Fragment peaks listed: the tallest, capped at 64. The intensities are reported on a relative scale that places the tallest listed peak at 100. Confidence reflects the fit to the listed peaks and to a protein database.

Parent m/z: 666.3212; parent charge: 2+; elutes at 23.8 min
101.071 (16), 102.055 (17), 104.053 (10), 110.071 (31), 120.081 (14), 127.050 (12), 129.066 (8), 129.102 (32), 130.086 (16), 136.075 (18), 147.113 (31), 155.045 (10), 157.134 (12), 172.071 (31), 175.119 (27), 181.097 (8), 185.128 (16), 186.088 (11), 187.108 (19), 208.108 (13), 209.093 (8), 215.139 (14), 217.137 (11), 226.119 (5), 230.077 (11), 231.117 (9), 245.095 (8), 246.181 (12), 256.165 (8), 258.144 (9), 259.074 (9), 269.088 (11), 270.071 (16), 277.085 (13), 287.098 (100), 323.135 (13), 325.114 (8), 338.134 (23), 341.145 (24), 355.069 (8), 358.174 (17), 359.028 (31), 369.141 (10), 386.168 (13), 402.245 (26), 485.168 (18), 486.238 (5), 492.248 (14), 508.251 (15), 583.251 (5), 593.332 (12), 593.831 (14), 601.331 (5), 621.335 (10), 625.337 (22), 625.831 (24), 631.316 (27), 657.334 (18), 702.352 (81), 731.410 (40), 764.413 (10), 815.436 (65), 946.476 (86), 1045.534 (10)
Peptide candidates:
1) GNDVMIANDNLR - 99%
Modifications: none; Chemical formula: C53H90N18O20S; Precursor mass error: -1.6 ppm; Matched intensity: 47%; Backbone bonds with an ion: 8 of 11; Residues the ladder does not order: G1-N2, N8-D9, N10-L11
Fragment annotation:
  287.098 b3
  946.476 y8
  702.352 y6
  815.436 y7
  172.071 b2
  175.119 y1
  631.316 y5
  402.245 y3
  358.174 a4
  185.128 int. IA
  270.071 b3-NH3
  386.168 b4
  157.134 int. IA-CO
  230.077 int. ND
  269.088 b3-H2O
  186.088 int. AN
  369.141 b4-NH3
  155.045 b2-NH3
  104.053 Imm-M
  231.117 int. VM

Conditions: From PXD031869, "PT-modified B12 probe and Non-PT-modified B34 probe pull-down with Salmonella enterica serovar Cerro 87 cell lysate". Species of origin: Salmonella enterica subsp. enterica serovar Cerro. Sample conditions: strain: Cerro 87; material: cell lysate pull-down; medium: LB; treatment: PT-modified DNA probe B12 pull-down. Digestion enzyme: trypsin. The mass spectrometer was Q Exactive.